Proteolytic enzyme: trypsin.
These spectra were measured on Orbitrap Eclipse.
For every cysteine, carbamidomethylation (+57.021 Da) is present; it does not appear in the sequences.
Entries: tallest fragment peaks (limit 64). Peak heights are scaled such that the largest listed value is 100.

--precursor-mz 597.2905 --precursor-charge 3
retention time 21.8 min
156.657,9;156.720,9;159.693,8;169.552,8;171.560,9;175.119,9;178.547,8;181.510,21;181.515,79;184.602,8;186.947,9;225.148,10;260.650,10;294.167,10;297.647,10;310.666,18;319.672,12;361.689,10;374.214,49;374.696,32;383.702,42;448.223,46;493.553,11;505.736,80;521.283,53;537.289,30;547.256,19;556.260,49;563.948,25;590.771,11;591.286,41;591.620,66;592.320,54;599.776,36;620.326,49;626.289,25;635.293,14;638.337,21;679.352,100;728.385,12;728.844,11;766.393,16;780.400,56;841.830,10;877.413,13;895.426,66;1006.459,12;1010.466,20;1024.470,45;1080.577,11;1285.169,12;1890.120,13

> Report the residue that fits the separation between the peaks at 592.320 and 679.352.
Gap 87.032: serine (S), residue mass 87.032.

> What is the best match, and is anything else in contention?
{"HRGSVTQEDTSAFAQR": "99%"}

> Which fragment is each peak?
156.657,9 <none>;156.720,9 <none>;159.693,8 <none>;169.552,8 <none>;171.560,9 <none>;175.119,9 <y_1>;178.547,8 <none>;181.510,21 <none>;181.515,79 <none>;184.602,8 <none>;186.947,9 <none>;225.148,10 <none>;260.650,10 <none>;294.167,10 <b_2>;297.647,10 <none>;310.666,18 <b_6-H2O²⁺>;319.672,12 <b_6²⁺>;361.689,10 <none>;374.214,49 <y_3>;374.696,32 <b_7-H2O²⁺>;383.702,42 <b_7²⁺>;448.223,46 <b_8²⁺>;493.553,11 <none>;505.736,80 <b_9²⁺>;521.283,53 <y_4>;537.289,30 <b_5>;547.256,19 <b_10-H2O²⁺>;556.260,49 <b_10²⁺>;563.948,25 <none>;590.771,11 <b_11-H2O²⁺>;591.286,41 <p-H2O³⁺>;591.620,66 <p-NH3³⁺>;592.320,54 <y_5>;599.776,36 <b_11²⁺>;620.326,49 <b_6-H2O>;626.289,25 <b_12-H2O²⁺>;635.293,14 <b_12²⁺>;638.337,21 <b_6>;679.352,100 <y_6>;728.385,12 <none>;728.844,11 <none>;766.393,16 <b_7>;780.400,56 <y_7>;841.830,10 <none>;877.413,13 <none>;895.426,66 <p²⁺>;1006.459,12 <y_9-H2O>;1010.466,20 <b_9>;1024.470,45 <y_9>;1080.577,11 <none>;1285.169,12 <none>;1890.120,13 <none>

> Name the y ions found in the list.
y1, y3, y4, y5, y6, y7 and y9.

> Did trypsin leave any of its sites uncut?
missed=1; after R2.

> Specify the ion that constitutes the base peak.
For m/z 679.352, the assignment is y_6: the last 6 residues (SAFAQR), charge 1+.

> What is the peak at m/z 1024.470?
The ion y_9 accounts for m/z 1024.470: the last 9 residues (EDTSAFAQR), charge 1+.